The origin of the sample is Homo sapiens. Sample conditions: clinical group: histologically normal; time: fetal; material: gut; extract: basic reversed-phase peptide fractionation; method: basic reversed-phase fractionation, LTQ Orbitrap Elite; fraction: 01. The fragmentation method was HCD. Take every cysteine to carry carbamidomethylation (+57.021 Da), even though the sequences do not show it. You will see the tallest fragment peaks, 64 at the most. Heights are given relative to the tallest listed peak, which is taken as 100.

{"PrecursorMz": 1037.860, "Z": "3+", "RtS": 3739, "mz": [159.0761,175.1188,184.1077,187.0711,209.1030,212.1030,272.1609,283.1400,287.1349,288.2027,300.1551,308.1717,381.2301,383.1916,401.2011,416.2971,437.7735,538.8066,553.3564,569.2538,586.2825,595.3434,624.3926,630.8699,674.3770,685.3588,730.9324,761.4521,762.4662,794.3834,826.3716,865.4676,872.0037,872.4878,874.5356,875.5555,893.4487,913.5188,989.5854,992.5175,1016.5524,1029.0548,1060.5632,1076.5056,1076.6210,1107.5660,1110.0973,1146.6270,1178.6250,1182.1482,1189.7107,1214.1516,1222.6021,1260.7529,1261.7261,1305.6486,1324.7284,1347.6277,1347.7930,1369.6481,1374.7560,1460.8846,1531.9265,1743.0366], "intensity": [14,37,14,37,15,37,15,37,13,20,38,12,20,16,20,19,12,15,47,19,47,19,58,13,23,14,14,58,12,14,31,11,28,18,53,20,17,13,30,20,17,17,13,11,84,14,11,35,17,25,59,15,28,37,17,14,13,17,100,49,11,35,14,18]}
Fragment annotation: {"y1 +R": 175.1188, "y2 +L": 288.2027, "y3 +K": 416.2971, "y4 +H": 553.3564, "y5 +A": 624.3926, "y6 +H": 761.4521, "y6 2+": 381.2301, "y7 +L": 874.5356, "y7 2+": 437.7735, "y9 2+ +SD": 538.8066, "y10 2+ +L": 595.3434, "y12 2+ +SA": 674.3770, "b2 +DA": 187.0711, "b3 +L": 300.1551, "b4 +T": 401.2011, "b6 +NA": 586.2825, "b9 +VAH": 893.4487, "b10 +V": 992.5175, "b16 2+": 826.3716, "b4-H2O": 383.1916, "b6-NH3": 569.2538, "a2": 159.0761, "a3": 272.1609, "internal-PN-CO": 184.1077, "internal-AH": 209.1030, "internal-PN": 212.1030, "internal-PNA": 283.1400, "internal-TNA": 287.1349, "internal-VAH": 308.1717}
Hits:
  DALTNAVAHVDDM[+15.9949]PNALSALSDLHAHKLR - 99%
Modifications: oxidation on M13 | Calculated monoisotopic mass: 3110.5567 Da | Bond coverage: 17 of 28 | Source protein: Hemoglobin subunit alpha (HBA1, P69905) | Taxon: Homo sapiens | Residues whose order the peaks leave open: D1-A2, N5-A6, V7-H9, D11-A16, S18-A19, S21-D22